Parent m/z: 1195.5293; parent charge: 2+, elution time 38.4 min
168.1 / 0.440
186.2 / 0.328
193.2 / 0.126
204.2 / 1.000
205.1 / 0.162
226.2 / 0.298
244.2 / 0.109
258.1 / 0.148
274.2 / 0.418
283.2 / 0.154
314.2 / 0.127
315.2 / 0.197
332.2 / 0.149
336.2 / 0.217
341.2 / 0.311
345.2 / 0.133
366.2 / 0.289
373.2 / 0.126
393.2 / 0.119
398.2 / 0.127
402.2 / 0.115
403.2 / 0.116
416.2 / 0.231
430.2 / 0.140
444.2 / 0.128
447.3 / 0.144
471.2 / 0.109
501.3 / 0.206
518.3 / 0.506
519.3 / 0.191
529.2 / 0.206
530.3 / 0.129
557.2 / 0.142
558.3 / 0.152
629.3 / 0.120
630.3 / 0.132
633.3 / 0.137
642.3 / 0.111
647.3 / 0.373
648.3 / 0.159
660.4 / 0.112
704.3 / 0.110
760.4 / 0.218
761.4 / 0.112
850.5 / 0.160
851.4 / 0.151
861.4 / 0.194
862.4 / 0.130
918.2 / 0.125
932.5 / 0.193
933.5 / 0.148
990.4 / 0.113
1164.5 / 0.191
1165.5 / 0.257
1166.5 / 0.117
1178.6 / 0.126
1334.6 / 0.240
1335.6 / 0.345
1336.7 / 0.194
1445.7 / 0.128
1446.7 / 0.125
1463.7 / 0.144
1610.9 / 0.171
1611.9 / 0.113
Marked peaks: 204.2 is y2 | 332.2 is y3 | 518.3 is y5 | 647.3 is y6 | 760.4 is y7 | 861.4 is y8 | 932.5 is y9 | 1164.5 is y11 | 1334.6 is y13 | 918.2 is y17 2+ | 336.2 is b3 | 186.2 is y2-H2O | 314.2 is y3-H2O | 315.2 is y3-NH3 | 444.2 is y4-NH3 | 501.3 is y5-NH3 | 629.3 is y6-H2O | 1445.7 is y14-NH3 | 193.2 is a2 | 471.2 is a4 | 630.3 is y6-NH3 or y12-H2O 2+ | 519.3 is y5 13C | 648.3 is y6 13C | 761.4 is y7 13C | 862.4 is y8 13C | 933.5 is y9 13C | 1446.7 is y14-NH3 13C
Proposed peptide: GYDYGPQFQGICEATLEGEQGK
Assignment confidence: 0.99
Modified residues: none
Chemical formula: C104H152N26O37S
Calculated monoisotopic mass: 2389.0532 Da
Cleavages seen: 11 of 21
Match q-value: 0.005
Stretches of unproven order: G1-D3, Y4-G5, P6-Q9, G10-I11, C12-E13, G18-E19, G21-K22

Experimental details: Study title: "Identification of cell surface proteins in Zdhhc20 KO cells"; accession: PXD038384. This sample is of Mus musculus origin. ZDHHC20, a palmitoyl transferase found in an shRNA screen to promote the metastatic outgrowth of pancreatic cancer cells, was knocked out by CRISPR/Cas9 in mouse pancreatic cancer cells. The cell surface proteome of the knockout cells was compared with that of the parental cells. Recorded for this sample: material: pancreatic cancer cells; genotype: wild type (parental); extract: cell surface biotinylation enrichment. Digestion was done with trypsin. Setup: Orbitrap Fusion Lumos, HCD. Fragment masses are of low resolution, good to about 0.5 m/z.